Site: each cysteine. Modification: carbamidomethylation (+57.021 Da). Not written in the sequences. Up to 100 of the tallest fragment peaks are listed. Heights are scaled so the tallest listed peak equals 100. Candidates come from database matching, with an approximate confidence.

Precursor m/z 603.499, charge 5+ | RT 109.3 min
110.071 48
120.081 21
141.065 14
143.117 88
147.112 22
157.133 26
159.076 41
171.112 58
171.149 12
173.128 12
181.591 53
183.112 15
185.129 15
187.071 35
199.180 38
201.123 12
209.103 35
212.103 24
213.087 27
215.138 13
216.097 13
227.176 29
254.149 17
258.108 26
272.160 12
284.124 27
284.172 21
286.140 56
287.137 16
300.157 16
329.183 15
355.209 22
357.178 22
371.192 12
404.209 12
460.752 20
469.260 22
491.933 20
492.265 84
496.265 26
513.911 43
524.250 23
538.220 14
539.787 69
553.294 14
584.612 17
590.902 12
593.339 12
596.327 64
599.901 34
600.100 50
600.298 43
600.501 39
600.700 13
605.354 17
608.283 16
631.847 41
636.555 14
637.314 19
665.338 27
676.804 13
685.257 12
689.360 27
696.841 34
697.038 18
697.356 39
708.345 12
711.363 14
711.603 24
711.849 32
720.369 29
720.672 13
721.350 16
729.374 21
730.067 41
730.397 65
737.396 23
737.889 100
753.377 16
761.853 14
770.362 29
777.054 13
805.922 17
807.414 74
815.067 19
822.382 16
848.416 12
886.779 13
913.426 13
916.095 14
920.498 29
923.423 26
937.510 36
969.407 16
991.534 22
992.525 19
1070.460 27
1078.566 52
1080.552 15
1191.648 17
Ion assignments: 110.071 H immonium; 141.065 internal SA-H2O; 143.117 a2; 147.112 y1; 157.133 internal AL-CO; 159.076 internal SA; 171.112 b2; 173.128 internal LS-CO; 183.112 internal LS-H2O; 185.129 internal AL; 187.071 internal AD; 201.123 internal LS; 209.103 internal AH; 213.087 internal PN[Deamidated]; 215.138 internal LT; 216.097 internal TN; 254.149 internal ALS-H2O; 258.108 internal ADA; 272.160 internal ALS; 284.124 internal PN[Deamidated]A; 284.172 y2; 286.140 b3; 287.137 internal TNA; 300.157 internal DAL; 329.183 a4; 355.209 y3; 357.178 b4; 371.192 internal ADAL; 404.209 y7^2; 460.752 y8^2; 492.265 y4; 496.265 y9^2; 539.787 y10^2; 553.294 b6-H2O; 596.327 y11^2; 599.901 p-H2O^5; 600.100 p-NH3^5; 600.298 p-NH3^5 M+1; 600.501 p-NH3^5 M+2; 600.700 p-NH3^5 M+3; 605.354 y5; 631.847 y12^2; 689.360 y13^2; 696.841 b14^2; 729.374 y14-NH3^2; 737.889 y14^2; 753.377 y21^3; 761.853 b15-NH3^2; 770.362 b15^2; 777.054 y22^3; 807.414 y7; 815.067 y23^3; 920.498 y8; 991.534 y9; 1078.566 y10; 1191.648 y11
Likeliest peptide: VADALTNAVAHVDDM[Oxidation]PN[Deamidated]ALSALSDLHAHK (strong)
Modifications: oxidation on M15 and deamidation on N17 | Formula: C128H205N37O45S | Calculated mass: 3012.4611 Da | Share of listed intensity explained: 64% | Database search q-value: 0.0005 | Protein: Hemoglobin subunit alpha (HBA1, P69905) | Residues: 63-91 | Protein's organism: Homo sapiens | Measured neutral mass: 3012.459 Da | Order taken from the database: V1-A2, L5-T6, V9-D14, S23-D24

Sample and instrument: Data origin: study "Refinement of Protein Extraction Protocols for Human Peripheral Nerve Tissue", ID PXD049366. The material is from Homo sapiens. Sample conditions: material: sural nerve tissue, fresh frozen; extract: RIPA buffer then 8 M urea, Bullet Blender; dose: 4700 µg tissue. For digestion, trypsin was used. MS instrument: Orbitrap Eclipse | fragmentation: HCD.